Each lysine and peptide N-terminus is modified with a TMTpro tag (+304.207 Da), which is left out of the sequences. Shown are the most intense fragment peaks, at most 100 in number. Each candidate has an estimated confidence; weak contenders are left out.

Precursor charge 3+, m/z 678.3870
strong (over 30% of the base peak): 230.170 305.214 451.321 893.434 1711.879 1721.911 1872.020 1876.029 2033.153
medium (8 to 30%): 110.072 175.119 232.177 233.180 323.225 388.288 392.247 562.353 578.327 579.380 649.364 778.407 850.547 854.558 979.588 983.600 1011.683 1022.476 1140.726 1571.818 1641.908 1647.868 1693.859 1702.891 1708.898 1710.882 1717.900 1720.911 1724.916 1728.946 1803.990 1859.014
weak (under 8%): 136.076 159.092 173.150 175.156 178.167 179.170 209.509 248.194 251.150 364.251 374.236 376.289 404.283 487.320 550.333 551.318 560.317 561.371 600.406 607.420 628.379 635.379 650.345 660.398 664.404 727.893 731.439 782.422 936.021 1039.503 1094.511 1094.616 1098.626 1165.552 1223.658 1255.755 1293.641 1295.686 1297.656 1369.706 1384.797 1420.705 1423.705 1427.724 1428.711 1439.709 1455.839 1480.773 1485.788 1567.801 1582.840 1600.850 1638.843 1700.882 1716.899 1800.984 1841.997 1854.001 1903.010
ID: SWAEDEKQK (confident)
Modified residues: only the fixed ones | Molecular formula: C72[13C]21H148N16[15N]6O27 | Mass error: -0.9 ppm | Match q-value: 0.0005 | Observed mass: 2032.139 Da | Stretches of unproven order: none
Annotation:
ion	m/z
precursor+	2033.153
y1+	451.321
b5+	893.434
whole tag	305.214
b1+	392.247
y2+	579.380
y4+	1140.726
b2+	578.327
b4+	778.407
b3+	649.364
b6+	1022.476
y8+	1641.908
y2-NH3+	562.353
y3+	1011.683
b8+	1582.840
a1+	364.251
a2+	550.333
y5++	628.379
Imm-W	159.092
y6+	1384.797
y7+	1455.839
b7++	727.893
y5+	1255.755
b2-H2O+	560.317
y2-H2O+	561.371

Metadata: Sample from Homo sapiens. Protease for the digest: trypsin. MS/MS acquired on Q Exactive HF-X. The software merged each recognised isotope cluster into one peak at charge 1.